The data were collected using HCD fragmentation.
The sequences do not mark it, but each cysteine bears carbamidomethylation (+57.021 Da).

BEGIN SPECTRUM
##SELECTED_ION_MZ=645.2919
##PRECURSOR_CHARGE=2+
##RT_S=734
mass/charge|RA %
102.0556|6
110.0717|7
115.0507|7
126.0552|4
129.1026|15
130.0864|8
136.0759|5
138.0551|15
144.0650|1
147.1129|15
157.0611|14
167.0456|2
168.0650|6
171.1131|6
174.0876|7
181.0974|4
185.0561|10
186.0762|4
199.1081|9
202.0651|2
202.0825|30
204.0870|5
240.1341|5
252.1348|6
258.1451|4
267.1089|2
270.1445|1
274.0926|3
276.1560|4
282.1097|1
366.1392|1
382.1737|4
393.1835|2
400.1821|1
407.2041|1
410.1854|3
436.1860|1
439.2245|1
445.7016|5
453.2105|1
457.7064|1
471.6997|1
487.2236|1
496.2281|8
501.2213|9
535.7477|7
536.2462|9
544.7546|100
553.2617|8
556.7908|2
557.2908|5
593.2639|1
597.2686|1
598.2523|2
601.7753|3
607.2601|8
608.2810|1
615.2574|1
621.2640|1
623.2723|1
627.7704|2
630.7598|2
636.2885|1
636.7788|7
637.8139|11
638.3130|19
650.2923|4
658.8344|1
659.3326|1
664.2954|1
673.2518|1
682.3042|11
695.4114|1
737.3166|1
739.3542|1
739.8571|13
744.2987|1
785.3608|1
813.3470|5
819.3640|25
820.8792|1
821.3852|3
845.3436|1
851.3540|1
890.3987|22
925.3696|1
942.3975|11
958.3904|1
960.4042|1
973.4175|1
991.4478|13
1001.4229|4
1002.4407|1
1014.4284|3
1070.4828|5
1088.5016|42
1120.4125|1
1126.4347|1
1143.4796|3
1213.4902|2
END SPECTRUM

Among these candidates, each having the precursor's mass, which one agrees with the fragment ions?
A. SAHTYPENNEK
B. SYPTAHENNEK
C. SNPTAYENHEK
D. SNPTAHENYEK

Pick D, SNPTAHENYEK.

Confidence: near certain
Interpreted peaks:
102.0556,immonium E
110.0717,immonium H
129.1026,y1-H2O
130.0864,y1-NH3
136.0759,immonium Y
147.1129,y1
171.1131,internal-PT-CO
174.0876,a2
181.0974,internal-PT-H2O
185.0561,b2-NH3
199.1081,internal-PT
202.0825,b2
252.1348,internal-PTA-H2O
258.1451,y2-H2O
267.1089,internal-HE
270.1445,internal-PTA
276.1560,y2
282.1097,b3-NH3
382.1737,b4-H2O
400.1821,b4
407.2041,internal-PTAH
410.1854,y6 2+
445.7016,y7 2+
453.2105,b5-H2O
487.2236,y8-H2O 2+
496.2281,y8 2+
535.7477,y9-H2O 2+
536.2462,y9-NH3 2+
544.7546,y9 2+
553.2617,y4
593.2639,y10-NH3 2+
601.7753,y10 2+
608.2810,b6
636.2885,prec-H2O 2+
636.7788,prec-NH3 2+
650.2923,internal-PTAHEN
664.2954,y5-H2O
682.3042,y5
737.3166,b7
819.3640,y6
890.3987,y7
991.4478,y8
1014.4284,b9
1070.4828,y9-H2O
1088.5016,y9
1126.4347,b10-NH3
1143.4796,b10